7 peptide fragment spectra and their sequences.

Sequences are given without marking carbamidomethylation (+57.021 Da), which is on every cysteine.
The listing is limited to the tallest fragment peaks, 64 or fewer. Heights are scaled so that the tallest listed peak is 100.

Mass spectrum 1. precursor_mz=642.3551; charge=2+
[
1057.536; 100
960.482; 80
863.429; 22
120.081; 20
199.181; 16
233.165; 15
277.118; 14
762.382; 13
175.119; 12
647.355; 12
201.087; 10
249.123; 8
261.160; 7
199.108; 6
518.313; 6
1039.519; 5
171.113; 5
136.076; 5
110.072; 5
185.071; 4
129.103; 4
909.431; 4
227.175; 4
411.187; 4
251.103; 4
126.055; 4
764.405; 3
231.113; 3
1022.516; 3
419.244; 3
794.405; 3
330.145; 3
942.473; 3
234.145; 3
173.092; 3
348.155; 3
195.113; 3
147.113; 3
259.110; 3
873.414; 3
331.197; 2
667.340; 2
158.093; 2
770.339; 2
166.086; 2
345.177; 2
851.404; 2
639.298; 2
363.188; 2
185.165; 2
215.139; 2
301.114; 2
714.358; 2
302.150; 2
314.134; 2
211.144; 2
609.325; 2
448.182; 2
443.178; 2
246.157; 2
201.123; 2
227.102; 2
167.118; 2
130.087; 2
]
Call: LIPPTDEVMLR
Match confidence: 99%
Modifications: none
Formula: C57H98N14O17S
Explained intensity: 64%
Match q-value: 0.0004
Neutral mass: 1282.696 Da
What each peak is:
[
1057.536; 100 (y9)
960.482; 80 (y8)
863.429; 22 (y7)
120.081; 20 (?)
199.181; 16 (a2)
233.165; 15 (?)
277.118; 14 (?)
762.382; 13 (y6)
175.119; 12 (y1)
647.355; 12 (y5)
201.087; 10 (?)
249.123; 8 (?)
261.160; 7 (?)
199.108; 6 (int. PT)
518.313; 6 (y4)
1039.519; 5 (y9-H2O)
171.113; 5 (int. PT-CO)
136.076; 5 (?)
110.072; 5 (?)
185.071; 4 (?)
129.103; 4 (?)
909.431; 4 (?)
227.175; 4 (b2)
411.187; 4 (int. PPTD)
251.103; 4 (?)
126.055; 4 (?)
764.405; 3 (?)
231.113; 3 (?)
1022.516; 3 (?)
419.244; 3 (y3)
794.405; 3 (?)
330.145; 3 (?)
942.473; 3 (y8-H2O)
234.145; 3 (?)
173.092; 3 (?)
348.155; 3 (?)
195.113; 3 (int. PP)
147.113; 3 (?)
259.110; 3 (?)
873.414; 3 (?)
331.197; 2 (?)
667.340; 2 (?)
158.093; 2 (y1-NH3)
770.339; 2 (?)
166.086; 2 (?)
345.177; 2 (?)
851.404; 2 (?)
639.298; 2 (int. PPTDEV)
363.188; 2 (?)
185.165; 2 (?)
215.139; 2 (?)
301.114; 2 (?)
714.358; 2 (?)
302.150; 2 (?)
314.134; 2 (int. PTD)
211.144; 2 (int. IP)
609.325; 2 (?)
448.182; 2 (?)
443.178; 2 (int. PTDE)
246.157; 2 (?)
201.123; 2 (?)
227.102; 2 (?)
167.118; 2 (int. PP-CO)
130.087; 2 (?)
]

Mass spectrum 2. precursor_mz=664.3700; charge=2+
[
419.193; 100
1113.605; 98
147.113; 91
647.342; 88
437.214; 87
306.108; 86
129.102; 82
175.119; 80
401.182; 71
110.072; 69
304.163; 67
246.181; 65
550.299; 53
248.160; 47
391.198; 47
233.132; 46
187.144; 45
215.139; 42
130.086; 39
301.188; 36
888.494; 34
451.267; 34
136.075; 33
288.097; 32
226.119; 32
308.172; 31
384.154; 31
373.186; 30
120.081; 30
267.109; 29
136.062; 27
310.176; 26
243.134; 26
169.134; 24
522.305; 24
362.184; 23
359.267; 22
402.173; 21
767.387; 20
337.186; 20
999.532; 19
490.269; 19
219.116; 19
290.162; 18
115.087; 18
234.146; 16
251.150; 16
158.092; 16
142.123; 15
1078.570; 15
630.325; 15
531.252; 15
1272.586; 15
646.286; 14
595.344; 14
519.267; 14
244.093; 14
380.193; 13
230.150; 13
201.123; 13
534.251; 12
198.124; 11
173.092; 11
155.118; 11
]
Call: LTPQGHVTFVTK
Match confidence: 90%
Modifications: none
Formula: C61H98N16O17
Explained intensity: 28%
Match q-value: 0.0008
Neutral mass: 1326.725 Da
What each peak is:
[
419.193; 100 (?)
1113.605; 98 (y10)
147.113; 91 (y1)
647.342; 88 (?)
437.214; 87 (?)
306.108; 86 (?)
129.102; 82 (y1-H2O)
175.119; 80 (?)
401.182; 71 (?)
110.072; 69 (imm H)
304.163; 67 (?)
246.181; 65 (?)
550.299; 53 (?)
248.160; 47 (y2)
391.198; 47 (?)
233.132; 46 (?)
187.144; 45 (a2)
215.139; 42 (b2)
130.086; 39 (y1-NH3)
301.188; 36 (?)
888.494; 34 (y8)
451.267; 34 (?)
136.075; 33 (?)
288.097; 32 (?)
226.119; 32 (?)
308.172; 31 (?)
384.154; 31 (?)
373.186; 30 (?)
120.081; 30 (imm F)
267.109; 29 (?)
136.062; 27 (?)
310.176; 26 (?)
243.134; 26 (?)
169.134; 24 (?)
522.305; 24 (?)
362.184; 23 (?)
359.267; 22 (?)
402.173; 21 (?)
767.387; 20 (?)
337.186; 20 (?)
999.532; 19 (y9-NH3)
490.269; 19 (?)
219.116; 19 (?)
290.162; 18 (?)
115.087; 18 (?)
234.146; 16 (?)
251.150; 16 (?)
158.092; 16 (?)
142.123; 15 (?)
1078.570; 15 (?)
630.325; 15 (?)
531.252; 15 (?)
1272.586; 15 (?)
646.286; 14 (?)
595.344; 14 (y5)
519.267; 14 (int. PQGHV)
244.093; 14 (?)
380.193; 13 (?)
230.150; 13 (y2-H2O)
201.123; 13 (?)
534.251; 12 (?)
198.124; 11 (?)
173.092; 11 (?)
155.118; 11 (?)
]

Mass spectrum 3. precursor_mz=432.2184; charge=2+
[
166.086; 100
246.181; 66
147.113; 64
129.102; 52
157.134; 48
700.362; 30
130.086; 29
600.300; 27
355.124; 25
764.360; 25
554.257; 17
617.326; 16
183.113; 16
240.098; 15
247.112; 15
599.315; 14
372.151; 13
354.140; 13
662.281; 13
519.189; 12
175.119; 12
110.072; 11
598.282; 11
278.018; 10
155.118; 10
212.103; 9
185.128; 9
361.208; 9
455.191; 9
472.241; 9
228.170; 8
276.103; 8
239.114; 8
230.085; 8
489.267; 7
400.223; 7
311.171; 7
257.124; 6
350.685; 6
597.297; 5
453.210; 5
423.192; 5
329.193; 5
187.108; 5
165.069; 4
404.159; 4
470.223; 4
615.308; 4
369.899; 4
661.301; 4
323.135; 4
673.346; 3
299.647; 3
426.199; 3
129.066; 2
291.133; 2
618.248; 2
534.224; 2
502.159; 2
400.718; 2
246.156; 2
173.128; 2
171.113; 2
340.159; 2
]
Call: VM[Oxidation]QQDVK
Match confidence: 99%
Modifications: oxidation on M2
Formula: C35H62N10O13S
Explained intensity: 51%
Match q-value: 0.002
Neutral mass: 862.422 Da
What each peak is:
[
166.086; 100 (?)
246.181; 66 (y2)
147.113; 64 (y1)
129.102; 52 (y1-H2O)
157.134; 48 (?)
700.362; 30 (y6-CH4SO)
130.086; 29 (y1-NH3)
600.300; 27 (y5-NH3)
355.124; 25 (?)
764.360; 25 (y6)
554.257; 17 (b5-CH4SO)
617.326; 16 (y5)
183.113; 16 (b2-CH4SO)
240.098; 15 (?)
247.112; 15 (b2)
599.315; 14 (y5-H2O)
372.151; 13 (int. QQD)
354.140; 13 (?)
662.281; 13 (?)
519.189; 12 (int. M[Oxidation]QQD)
175.119; 12 (?)
110.072; 11 (?)
598.282; 11 (?)
278.018; 10 (?)
155.118; 10 (?)
212.103; 9 (?)
185.128; 9 (?)
361.208; 9 (y3)
455.191; 9 (?)
472.241; 9 (y4-NH3)
228.170; 8 (y2-H2O)
276.103; 8 (?)
239.114; 8 (?)
230.085; 8 (?)
489.267; 7 (y4)
400.223; 7 (?)
311.171; 7 (b3-CH4SO)
257.124; 6 (?)
350.685; 6 (?)
597.297; 5 (?)
453.210; 5 (?)
423.192; 5 (?)
329.193; 5 (?)
187.108; 5 (?)
165.069; 4 (?)
404.159; 4 (int. M[Oxidation]QQ)
470.223; 4 (?)
615.308; 4 (?)
369.899; 4 (?)
661.301; 4 (?)
323.135; 4 (?)
673.346; 3 (?)
299.647; 3 (?)
426.199; 3 (?)
129.066; 2 (?)
291.133; 2 (?)
618.248; 2 (?)
534.224; 2 (?)
502.159; 2 (?)
400.718; 2 (?)
246.156; 2 (?)
173.128; 2 (?)
171.113; 2 (?)
340.159; 2 (?)
]

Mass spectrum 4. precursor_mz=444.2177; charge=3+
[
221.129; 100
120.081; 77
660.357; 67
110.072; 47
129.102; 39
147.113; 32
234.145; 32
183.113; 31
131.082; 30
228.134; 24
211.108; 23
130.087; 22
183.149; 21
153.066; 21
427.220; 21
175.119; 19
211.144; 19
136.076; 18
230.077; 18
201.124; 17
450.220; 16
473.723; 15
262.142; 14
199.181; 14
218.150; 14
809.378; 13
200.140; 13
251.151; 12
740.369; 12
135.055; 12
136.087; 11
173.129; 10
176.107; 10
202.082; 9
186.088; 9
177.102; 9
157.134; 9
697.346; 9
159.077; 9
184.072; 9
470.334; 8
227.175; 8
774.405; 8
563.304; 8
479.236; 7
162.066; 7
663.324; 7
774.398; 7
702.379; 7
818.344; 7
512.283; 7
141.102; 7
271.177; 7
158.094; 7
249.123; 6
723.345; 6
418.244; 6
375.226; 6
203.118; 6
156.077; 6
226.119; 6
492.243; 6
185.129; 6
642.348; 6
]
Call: TFNDLNNHLDK
Match confidence: 99%
Modifications: none
Formula: C57H87N17O20
Explained intensity: 35%
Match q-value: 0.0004
Neutral mass: 1329.631 Da
What each peak is:
[
221.129; 100 (a2)
120.081; 77 (imm F)
660.357; 67 (?)
110.072; 47 (imm H)
129.102; 39 (y1-H2O)
147.113; 32 (y1)
234.145; 32 (?)
183.113; 31 (?)
131.082; 30 (?)
228.134; 24 (?)
211.108; 23 (?)
130.087; 22 (y1-NH3)
183.149; 21 (?)
153.066; 21 (?)
427.220; 21 (?)
175.119; 19 (?)
211.144; 19 (?)
136.076; 18 (?)
230.077; 18 (?)
201.124; 17 (?)
450.220; 16 (?)
473.723; 15 (?)
262.142; 14 (y2)
199.181; 14 (?)
218.150; 14 (?)
809.378; 13 (?)
200.140; 13 (?)
251.151; 12 (?)
740.369; 12 (y6)
135.055; 12 (?)
136.087; 11 (?)
173.129; 10 (?)
176.107; 10 (?)
202.082; 9 (?)
186.088; 9 (?)
177.102; 9 (?)
157.134; 9 (?)
697.346; 9 (?)
159.077; 9 (?)
184.072; 9 (?)
470.334; 8 (?)
227.175; 8 (?)
774.405; 8 (?)
563.304; 8 (?)
479.236; 7 (int. LNNH)
162.066; 7 (?)
663.324; 7 (?)
774.398; 7 (?)
702.379; 7 (?)
818.344; 7 (?)
512.283; 7 (y4)
141.102; 7 (?)
271.177; 7 (?)
158.094; 7 (?)
249.123; 6 (b2)
723.345; 6 (y6-NH3)
418.244; 6 (?)
375.226; 6 (y3)
203.118; 6 (?)
156.077; 6 (?)
226.119; 6 (?)
492.243; 6 (?)
185.129; 6 (?)
642.348; 6 (?)
]

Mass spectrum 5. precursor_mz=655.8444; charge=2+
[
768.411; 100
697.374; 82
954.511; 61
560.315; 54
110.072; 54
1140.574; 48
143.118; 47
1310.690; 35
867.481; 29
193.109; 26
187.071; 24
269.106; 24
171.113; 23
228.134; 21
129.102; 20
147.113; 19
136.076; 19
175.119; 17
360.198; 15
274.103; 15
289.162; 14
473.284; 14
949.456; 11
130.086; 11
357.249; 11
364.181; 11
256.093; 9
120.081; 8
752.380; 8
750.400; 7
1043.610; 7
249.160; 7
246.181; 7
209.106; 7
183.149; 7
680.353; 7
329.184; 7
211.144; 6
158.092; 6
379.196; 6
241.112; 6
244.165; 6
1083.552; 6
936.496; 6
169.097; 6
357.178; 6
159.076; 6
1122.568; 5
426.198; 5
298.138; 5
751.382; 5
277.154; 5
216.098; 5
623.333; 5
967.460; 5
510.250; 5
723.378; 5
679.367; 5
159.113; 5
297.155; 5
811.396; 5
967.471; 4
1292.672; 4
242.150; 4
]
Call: GLGESVAHSLAGGR
Match confidence: 99%
Modifications: none
Formula: C54H91N19O19
Explained intensity: 68%
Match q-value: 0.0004
Neutral mass: 1309.674 Da
What each peak is:
[
768.411; 100 (y8)
697.374; 82 (y7)
954.511; 61 (y10)
560.315; 54 (y6)
110.072; 54 (imm H)
1140.574; 48 (y12)
143.118; 47 (a2)
1310.690; 35 (?)
867.481; 29 (y9)
193.109; 26 (?)
187.071; 24 (int. GE)
269.106; 24 (?)
171.113; 23 (b2)
228.134; 21 (b3)
129.102; 20 (?)
147.113; 19 (?)
136.076; 19 (?)
175.119; 17 (y1)
360.198; 15 (y4)
274.103; 15 (int. GES)
289.162; 14 (y3)
473.284; 14 (y5)
949.456; 11 (?)
130.086; 11 (?)
357.249; 11 (?)
364.181; 11 (?)
256.093; 9 (int. GES-H2O)
120.081; 8 (?)
752.380; 8 (?)
750.400; 7 (y8-H2O)
1043.610; 7 (?)
249.160; 7 (?)
246.181; 7 (?)
209.106; 7 (?)
183.149; 7 (?)
680.353; 7 (y7-NH3)
329.184; 7 (a4)
211.144; 6 (?)
158.092; 6 (y1-NH3)
379.196; 6 (?)
241.112; 6 (?)
244.165; 6 (?)
1083.552; 6 (y11)
936.496; 6 (y10-H2O)
169.097; 6 (?)
357.178; 6 (b4)
159.076; 6 (int. GE-CO)
1122.568; 5 (y12-H2O)
426.198; 5 (b5-H2O)
298.138; 5 (?)
751.382; 5 (?)
277.154; 5 (?)
216.098; 5 (?)
623.333; 5 (?)
967.460; 5 (?)
510.250; 5 (?)
723.378; 5 (?)
679.367; 5 (y7-H2O)
159.113; 5 (?)
297.155; 5 (?)
811.396; 5 (?)
967.471; 4 (?)
1292.672; 4 (?)
242.150; 4 (int. LAG)
]

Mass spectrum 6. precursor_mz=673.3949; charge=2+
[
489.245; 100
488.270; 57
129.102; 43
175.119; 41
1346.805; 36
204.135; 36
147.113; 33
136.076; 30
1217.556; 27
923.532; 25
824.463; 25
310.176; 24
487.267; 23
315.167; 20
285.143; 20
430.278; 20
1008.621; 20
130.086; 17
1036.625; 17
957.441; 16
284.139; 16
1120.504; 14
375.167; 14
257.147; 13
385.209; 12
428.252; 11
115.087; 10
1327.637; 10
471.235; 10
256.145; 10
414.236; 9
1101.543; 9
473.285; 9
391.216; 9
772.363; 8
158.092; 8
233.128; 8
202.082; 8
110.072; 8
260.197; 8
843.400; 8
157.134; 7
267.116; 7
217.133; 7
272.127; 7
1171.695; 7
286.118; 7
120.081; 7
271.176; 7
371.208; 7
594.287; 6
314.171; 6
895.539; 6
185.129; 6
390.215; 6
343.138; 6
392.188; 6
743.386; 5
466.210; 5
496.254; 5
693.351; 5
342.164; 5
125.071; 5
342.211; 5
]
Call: LVRPGTAEVIYK
Match confidence: 90%
Modifications: none
Formula: C62H104N16O17
Explained intensity: 24%
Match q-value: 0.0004
Neutral mass: 1344.775 Da
What each peak is:
[
489.245; 100 (?)
488.270; 57 (?)
129.102; 43 (y1-H2O)
175.119; 41 (?)
1346.805; 36 (?)
204.135; 36 (?)
147.113; 33 (y1)
136.076; 30 (imm Y)
1217.556; 27 (?)
923.532; 25 (b9)
824.463; 25 (b8)
310.176; 24 (y2)
487.267; 23 (?)
315.167; 20 (?)
285.143; 20 (?)
430.278; 20 (?)
1008.621; 20 (a10)
130.086; 17 (y1-NH3)
1036.625; 17 (b10)
957.441; 16 (?)
284.139; 16 (?)
1120.504; 14 (?)
375.167; 14 (?)
257.147; 13 (?)
385.209; 12 (?)
428.252; 11 (?)
115.087; 10 (?)
1327.637; 10 (?)
471.235; 10 (?)
256.145; 10 (?)
414.236; 9 (?)
1101.543; 9 (?)
473.285; 9 (?)
391.216; 9 (?)
772.363; 8 (?)
158.092; 8 (?)
233.128; 8 (?)
202.082; 8 (?)
110.072; 8 (?)
260.197; 8 (?)
843.400; 8 (?)
157.134; 7 (?)
267.116; 7 (?)
217.133; 7 (?)
272.127; 7 (?)
1171.695; 7 (?)
286.118; 7 (?)
120.081; 7 (?)
271.176; 7 (?)
371.208; 7 (?)
594.287; 6 (?)
314.171; 6 (?)
895.539; 6 (a9)
185.129; 6 (?)
390.215; 6 (?)
343.138; 6 (?)
392.188; 6 (?)
743.386; 5 (?)
466.210; 5 (?)
496.254; 5 (?)
693.351; 5 (?)
342.164; 5 (?)
125.071; 5 (?)
342.211; 5 (?)
]

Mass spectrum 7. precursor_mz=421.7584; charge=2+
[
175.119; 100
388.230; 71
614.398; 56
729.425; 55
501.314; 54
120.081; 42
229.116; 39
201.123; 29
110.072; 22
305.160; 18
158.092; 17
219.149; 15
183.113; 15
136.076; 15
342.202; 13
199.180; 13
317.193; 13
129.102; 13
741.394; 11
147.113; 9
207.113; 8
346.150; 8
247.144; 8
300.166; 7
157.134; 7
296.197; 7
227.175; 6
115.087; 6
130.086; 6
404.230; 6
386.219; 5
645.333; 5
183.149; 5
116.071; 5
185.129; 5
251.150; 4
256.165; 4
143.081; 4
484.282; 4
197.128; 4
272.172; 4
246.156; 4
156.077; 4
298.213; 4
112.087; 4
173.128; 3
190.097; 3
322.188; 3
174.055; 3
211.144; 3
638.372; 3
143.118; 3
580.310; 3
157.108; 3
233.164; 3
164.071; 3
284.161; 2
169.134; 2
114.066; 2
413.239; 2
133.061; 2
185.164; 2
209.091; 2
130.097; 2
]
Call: IDLLAAAR
Match confidence: 99%
Modifications: none
Formula: C37H67N11O11
Explained intensity: 65%
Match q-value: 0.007
Neutral mass: 841.502 Da
What each peak is:
[
175.119; 100 (y1)
388.230; 71 (y4)
614.398; 56 (y6)
729.425; 55 (y7)
501.314; 54 (y5)
120.081; 42 (?)
229.116; 39 (b2)
201.123; 29 (a2)
110.072; 22 (?)
305.160; 18 (?)
158.092; 17 (y1-NH3)
219.149; 15 (?)
183.113; 15 (?)
136.076; 15 (?)
342.202; 13 (b3)
199.180; 13 (int. LL-CO)
317.193; 13 (y3)
129.102; 13 (?)
741.394; 11 (?)
147.113; 9 (?)
207.113; 8 (?)
346.150; 8 (?)
247.144; 8 (?)
300.166; 7 (y3-NH3)
157.134; 7 (int. LA-CO)
296.197; 7 (?)
227.175; 6 (int. LL)
115.087; 6 (int. AA-CO)
130.086; 6 (?)
404.230; 6 (?)
386.219; 5 (?)
645.333; 5 (?)
183.149; 5 (?)
116.071; 5 (?)
185.129; 5 (int. LA)
251.150; 4 (?)
256.165; 4 (int. LAA)
143.081; 4 (int. AA)
484.282; 4 (y5-NH3)
197.128; 4 (?)
272.172; 4 (?)
246.156; 4 (y2)
156.077; 4 (?)
298.213; 4 (int. LLA)
112.087; 4 (imm R-NH3)
173.128; 3 (?)
190.097; 3 (?)
322.188; 3 (?)
174.055; 3 (?)
211.144; 3 (?)
638.372; 3 (?)
143.118; 3 (?)
580.310; 3 (?)
157.108; 3 (y1-H2O)
233.164; 3 (?)
164.071; 3 (?)
284.161; 2 (?)
169.134; 2 (?)
114.066; 2 (?)
413.239; 2 (int. DLLA)
133.061; 2 (?)
185.164; 2 (?)
209.091; 2 (?)
130.097; 2 (?)
]

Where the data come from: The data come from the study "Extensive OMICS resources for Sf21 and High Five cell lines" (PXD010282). The study's record names Spodoptera frugiperda and Trichoplusia ni. Proteins were cut into peptides with trypsin. These are deconvoluted peaks, so an ion of higher charge, the precursor included, can appear at its 1+ m/z.